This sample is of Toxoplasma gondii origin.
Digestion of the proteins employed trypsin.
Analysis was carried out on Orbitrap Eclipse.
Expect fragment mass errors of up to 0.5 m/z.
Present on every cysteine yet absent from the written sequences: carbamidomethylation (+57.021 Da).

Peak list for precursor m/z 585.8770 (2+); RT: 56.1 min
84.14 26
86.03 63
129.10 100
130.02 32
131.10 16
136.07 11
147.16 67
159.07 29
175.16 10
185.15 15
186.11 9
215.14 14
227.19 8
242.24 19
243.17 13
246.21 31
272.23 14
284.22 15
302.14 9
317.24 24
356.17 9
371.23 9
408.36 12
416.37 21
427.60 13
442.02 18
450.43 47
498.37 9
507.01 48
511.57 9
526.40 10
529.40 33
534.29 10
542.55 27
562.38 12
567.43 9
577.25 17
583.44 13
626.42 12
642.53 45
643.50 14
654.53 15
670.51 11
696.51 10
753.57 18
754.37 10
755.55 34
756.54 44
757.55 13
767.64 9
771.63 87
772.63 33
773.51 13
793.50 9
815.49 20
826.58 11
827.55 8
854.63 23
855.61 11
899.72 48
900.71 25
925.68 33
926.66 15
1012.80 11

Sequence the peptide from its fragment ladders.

Neutral precursor mass: 1169.739 Da, from m/z 585.8770 at charge 2+.

From a start of water plus a proton (19.018), the y ions read from the C-terminal end:
y1 147.16: +128.14 = K/Q
y2 246.21: +99.05 = V
y3 317.24: +71.03 = A
y4 416.37: +99.13 = V
y6 642.53: +226.16 = a mass that would fit E + P, or L/I + L/I
y7 771.63: +129.10 = E
y8 899.72: +128.09 = K/Q
y9 1012.80: +113.08 = L/I
Delta mass, final y ion to intact peptide (MH+): 157.95 = a mass that would fit A + S, or G + T

b ladder, starting at 1.007 for a proton, read from the N-terminus:
b2 159.07: +158.06 = a mass that would fit A + S, or G + T
b3 272.23: +113.16 = L/I
b 755.55: +483.32 = a gap of unknown composition
b 854.63: +99.08 = V
b 925.68: +71.05 = A
End of the b ladder to MH+ - H2O: 227.06 = a mass that would fit A + R, or K/Q + V, or L/I + N

That gives {158.06}L(K/Q)E{226.16}VAV(K/Q); these steps do not settle the rest. L = Leu or Ile.

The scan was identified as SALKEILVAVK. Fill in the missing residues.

SA weighs 158.069, for the gap of 158.06.
IL weighs 226.168, for the gap of 226.16.
Calculated mass 1169.738 Da; observed 1169.739 Da.

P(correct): 99%
Peaks accounted for:
86.03	imm. L/I
129.10	y1-H2O+
147.16	y1+
159.07	b2+
246.21	y2+
272.23	b3+
317.24	y3+
416.37	y4+
450.43	y8++
507.01	y9++
529.40	y5+ or b5+
542.55	y10++
642.53	y6+
643.50	y6+ 13C
753.57	y7-H2O+
754.37	y7-H2O+ 13C
755.55	b7+
771.63	y7+
772.63	y7+ 13C
826.58	a8+
854.63	b8+
855.61	b8+ 13C
899.72	y8+
900.71	y8+ 13C
925.68	b9+
926.66	b9+ 13C
1012.80	y9+